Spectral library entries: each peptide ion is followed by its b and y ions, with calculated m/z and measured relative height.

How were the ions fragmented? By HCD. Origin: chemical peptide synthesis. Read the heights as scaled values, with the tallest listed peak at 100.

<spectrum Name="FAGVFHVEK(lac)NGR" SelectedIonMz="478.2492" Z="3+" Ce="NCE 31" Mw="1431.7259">
<productMz>175.119 219.113 232.140 273.653 276.134 330.169 338.175 346.183 375.203 387.709 444.224 456.238 522.271 529.773 546.299 579.307 607.817 643.336 659.330 675.342 758.398 774.410 887.441 911.469 1058.538 1157.606 1214.628</productMz>
<rel>11 52 8 1 11 5 1 13 4 1 1 84 2 58 25 8 100 79 3 78 1 84 1 42 12 1 1</rel>
<ion>"y1" "b2" "y2" "y4^2" "b3" "b6^2" "y5^2" "y3" "b4" "y6^2" "b8^2" "y7^2" "b5" "y8^2" "y4" "y9^2" "y10^2" "y11^2" "b6" "y5" "b7" "y6" "b8" "y7" "y8" "y9" "y10"</ion>
</spectrum>

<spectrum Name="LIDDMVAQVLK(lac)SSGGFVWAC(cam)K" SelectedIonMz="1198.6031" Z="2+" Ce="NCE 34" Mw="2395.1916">
<productMz>147.113 227.175 342.202 378.181 457.229 588.270 687.338 758.375 867.418 924.440 985.502</productMz>
<rel>40 57 31 23 100 44 48 27 55 23 45</rel>
<ion>"y1" "b2" "b3" "y3" "b4" "b5" "b6" "b7" "y7" "y8" "b9"</ion>
</spectrum>

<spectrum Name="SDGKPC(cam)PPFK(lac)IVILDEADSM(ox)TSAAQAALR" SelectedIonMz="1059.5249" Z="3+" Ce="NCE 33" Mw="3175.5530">
<productMz>175.119 288.203 359.240 430.277 558.336 629.373 700.410 787.442 888.490 1035.525 1122.557 1237.584 1308.621 1552.691 1665.775</productMz>
<rel>76 36 29 58 31 60 49 85 100 25 35 70 30 22 18</rel>
<ion>"y1" "y2" "y3" "y4" "y5" "y6" "y7" "y8" "y9" "y10" "y11" "y12" "y13" "y15" "y16"</ion>
</spectrum>